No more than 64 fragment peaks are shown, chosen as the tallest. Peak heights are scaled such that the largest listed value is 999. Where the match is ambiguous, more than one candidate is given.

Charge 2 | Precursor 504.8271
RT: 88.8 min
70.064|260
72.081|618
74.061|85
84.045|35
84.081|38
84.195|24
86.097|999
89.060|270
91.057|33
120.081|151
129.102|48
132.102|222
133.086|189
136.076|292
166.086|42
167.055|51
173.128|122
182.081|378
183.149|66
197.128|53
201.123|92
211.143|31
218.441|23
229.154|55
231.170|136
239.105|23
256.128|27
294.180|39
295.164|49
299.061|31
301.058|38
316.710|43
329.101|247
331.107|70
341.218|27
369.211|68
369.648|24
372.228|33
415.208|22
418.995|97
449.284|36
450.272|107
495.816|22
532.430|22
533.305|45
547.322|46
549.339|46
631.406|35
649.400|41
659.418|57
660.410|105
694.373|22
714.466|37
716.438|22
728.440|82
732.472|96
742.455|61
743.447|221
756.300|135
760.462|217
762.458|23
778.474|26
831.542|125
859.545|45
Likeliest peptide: PVPVGVTKVI, probability 0.98
Modified residues: none | Share of listed intensity explained: 43% | Bond coverage: 6 of 9 | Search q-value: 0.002 | Neutral mass: 1007.640 Da | Residues whose order the peaks leave open: P1-V2, V4-G5, T7-K8
Ion assignments: imm P (70.064), imm V (72.081), imm T (74.061), imm K-NH3 (84.081), imm L/I (86.097), y1 (132.102), int VT-CO (173.128), b2 (197.128), int VT (201.123), y2 (231.170), b3 (294.180), b5 (450.272), prec-H2O^2 (495.816), b6 (549.339), b8 (778.474), b9-H2O (859.545)

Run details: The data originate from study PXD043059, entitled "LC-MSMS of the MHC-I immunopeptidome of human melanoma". Biological source: Homo sapiens. The sample: extract: MHC class I immunoprecipitated peptides. Protease treatment was omitted before the peptides were measured. Note that the instrument was orbitrap.